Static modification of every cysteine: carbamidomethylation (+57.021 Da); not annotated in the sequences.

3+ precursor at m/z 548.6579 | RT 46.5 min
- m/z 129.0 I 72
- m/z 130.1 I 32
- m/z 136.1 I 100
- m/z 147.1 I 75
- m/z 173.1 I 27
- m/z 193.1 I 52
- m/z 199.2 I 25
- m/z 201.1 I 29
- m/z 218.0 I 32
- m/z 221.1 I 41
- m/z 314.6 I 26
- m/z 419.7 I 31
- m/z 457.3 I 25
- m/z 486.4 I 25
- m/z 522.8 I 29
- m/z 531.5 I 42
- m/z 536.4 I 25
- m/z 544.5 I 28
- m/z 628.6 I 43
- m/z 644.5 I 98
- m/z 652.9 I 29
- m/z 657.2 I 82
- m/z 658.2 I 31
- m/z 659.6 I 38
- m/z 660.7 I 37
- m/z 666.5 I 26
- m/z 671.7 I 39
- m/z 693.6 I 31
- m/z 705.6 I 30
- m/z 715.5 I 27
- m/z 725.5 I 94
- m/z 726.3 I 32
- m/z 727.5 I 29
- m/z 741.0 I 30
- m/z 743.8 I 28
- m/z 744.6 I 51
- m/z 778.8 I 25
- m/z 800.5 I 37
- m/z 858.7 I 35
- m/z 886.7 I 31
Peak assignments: 147.1 = y1 +K; 218.0 = y2 +A; 544.5 = y6; 659.6 = y7 +D; 531.5 = b5; 644.5 = b6 +L; 800.5 = b8 +VG; 201.1 = y2-NH3; 725.5 = b7-H2O; 715.5 = a7
Match: FRVGALVGGKDAAALAK - 0.99
Modified residues: none | Monoisotopic mass: 1642.9519 Da | Matched intensity: 31% | Residues whose order the peaks leave open: F1-A5, V7-G8, G9-K10, A12-L15

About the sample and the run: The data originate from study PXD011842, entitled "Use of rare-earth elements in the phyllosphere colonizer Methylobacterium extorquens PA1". organism=Methylorubrum extorquens PA1. Sample details: strain: PA1; material: bacterial cells. Digest: trypsin. Fragmentation by HCD; spectra measured on Orbitrap Fusion. MS2 resolution: low (0.5 m/z tolerance).